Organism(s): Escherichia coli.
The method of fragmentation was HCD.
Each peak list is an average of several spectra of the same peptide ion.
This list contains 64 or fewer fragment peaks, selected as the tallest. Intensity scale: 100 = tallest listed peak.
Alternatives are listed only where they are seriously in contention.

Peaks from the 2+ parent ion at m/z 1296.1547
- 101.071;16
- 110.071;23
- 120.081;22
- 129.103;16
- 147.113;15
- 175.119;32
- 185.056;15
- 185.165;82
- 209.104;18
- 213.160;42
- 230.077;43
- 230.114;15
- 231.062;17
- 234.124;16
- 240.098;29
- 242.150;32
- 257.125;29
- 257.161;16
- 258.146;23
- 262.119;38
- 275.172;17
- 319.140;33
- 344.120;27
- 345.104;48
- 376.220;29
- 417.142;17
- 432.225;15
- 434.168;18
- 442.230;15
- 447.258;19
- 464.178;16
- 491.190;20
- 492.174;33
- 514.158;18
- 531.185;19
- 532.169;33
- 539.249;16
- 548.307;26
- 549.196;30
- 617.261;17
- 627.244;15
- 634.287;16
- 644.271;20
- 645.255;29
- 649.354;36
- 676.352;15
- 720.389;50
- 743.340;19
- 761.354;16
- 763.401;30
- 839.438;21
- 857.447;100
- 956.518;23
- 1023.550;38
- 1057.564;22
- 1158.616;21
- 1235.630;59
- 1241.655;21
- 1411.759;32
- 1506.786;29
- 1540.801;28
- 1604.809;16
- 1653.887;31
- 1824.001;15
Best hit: VINDN(+0.98)FGIIEGLM(+15.99)TTVHATTATQK - strong, 95%; VIN(+0.98)DNFGIIEGLM(+15.99)TTVHATTATQK - very weak, 5%
PTMs: deamidation on N5 and oxidation on M13
Chemical formula: C112H183N29O39S
Share of listed intensity explained: 53%
Organism: Escherichia coli
Order not fixed by the main ion series: V1-I2, N3-D4, N5-G7, E10-M13
Peak labels (first sequence):
- 101.071;16 (immonium Q)
- 110.071;23 (immonium H)
- 120.081;22 (immonium F)
- 129.103;16 (y(1)-H2O)
- 147.113;15 (y(1))
- 175.119;32 (?)
- 185.056;15 (?)
- 185.165;82 (a(2))
- 209.104;18 (?)
- 213.160;42 (b(2))
- 230.077;43 (?)
- 230.114;15 (?)
- 231.062;17 (?)
- 234.124;16 (?)
- 240.098;29 (?)
- 242.150;32 (?)
- 257.125;29 (?)
- 257.161;16 (y(2)-H2O)
- 258.146;23 (y(2)-NH3)
- 262.119;38 (?)
- 275.172;17 (y(2))
- 319.140;33 (?)
- 344.120;27 (?)
- 345.104;48 (internal NDN(+0.98))
- 376.220;29 (y(3))
- 417.142;17 (?)
- 432.225;15 (?)
- 434.168;18 (?)
- 442.230;15 (b(4))
- 447.258;19 (y(4))
- 464.178;16 (?)
- 491.190;20 (?)
- 492.174;33 (internal NDN(+0.98)F)
- 514.158;18 (?)
- 531.185;19 (?)
- 532.169;33 (?)
- 539.249;16 (b(5)-H2O)
- 548.307;26 (y(5))
- 549.196;30 (?)
- 617.261;17 (?)
- 627.244;15 (?)
- 634.287;16 (?)
- 644.271;20 (?)
- 645.255;29 (?)
- 649.354;36 (y(6))
- 676.352;15 (?)
- 720.389;50 (y(7))
- 743.340;19 (b(7)-H2O)
- 761.354;16 (b(7))
- 763.401;30 (?)
- 839.438;21 (y(8)-H2O)
- 857.447;100 (y(8))
- 956.518;23 (y(9))
- 1023.550;38 (?)
- 1057.564;22 (y(10))
- 1158.616;21 (y(11))
- 1235.630;59 (?)
- 1241.655;21 (y(12)-CH4SO)
- 1411.759;32 (y(14)-CH4SO)
- 1506.786;29 (?)
- 1540.801;28 (y(15)-CH4SO)
- 1604.809;16 (y(15))
- 1653.887;31 (y(16)-CH4SO)
- 1824.001;15 (y(18)-CH4SO)